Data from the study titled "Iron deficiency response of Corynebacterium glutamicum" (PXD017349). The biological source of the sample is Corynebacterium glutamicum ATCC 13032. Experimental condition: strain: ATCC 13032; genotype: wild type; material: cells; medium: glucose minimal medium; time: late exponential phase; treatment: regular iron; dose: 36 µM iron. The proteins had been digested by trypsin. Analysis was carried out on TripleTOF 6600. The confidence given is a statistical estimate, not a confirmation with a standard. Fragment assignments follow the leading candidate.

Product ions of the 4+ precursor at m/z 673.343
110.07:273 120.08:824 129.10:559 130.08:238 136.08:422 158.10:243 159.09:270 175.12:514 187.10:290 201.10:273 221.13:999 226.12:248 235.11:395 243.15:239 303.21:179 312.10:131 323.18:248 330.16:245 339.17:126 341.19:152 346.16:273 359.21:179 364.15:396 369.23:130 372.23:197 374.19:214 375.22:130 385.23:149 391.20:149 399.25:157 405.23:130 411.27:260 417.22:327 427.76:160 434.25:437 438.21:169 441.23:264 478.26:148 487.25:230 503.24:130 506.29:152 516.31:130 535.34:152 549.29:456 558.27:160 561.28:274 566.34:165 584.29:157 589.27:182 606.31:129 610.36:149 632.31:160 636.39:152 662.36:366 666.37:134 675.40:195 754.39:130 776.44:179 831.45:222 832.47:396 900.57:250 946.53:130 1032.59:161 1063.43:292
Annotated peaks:
| m/z | ion |
|---|---|
| 175.12 | y1 +R |
| 434.25 | y3 +MK |
| 549.29 | y4 +D |
| 662.36 | y5 +I |
| 832.47 | y7 +GL |
| 1032.59 | y9 +SL |
| 666.37 | y12²⁺ +LGE |
| 364.15 | b3 +TFD |
| 417.22 | y3-NH3 |
| 323.18 | y5-NH3²⁺ |
| 221.13 | a2 |
| 110.07 | H immonium |
| 120.08 | F immonium |
Best candidate: TFDFEPKDHLELGESLGLIDMKR
Reliability: very likely
Next best: -
Mods: none
Calculated mass: 2689.3422 Da
Observed mass: 2689.343 Da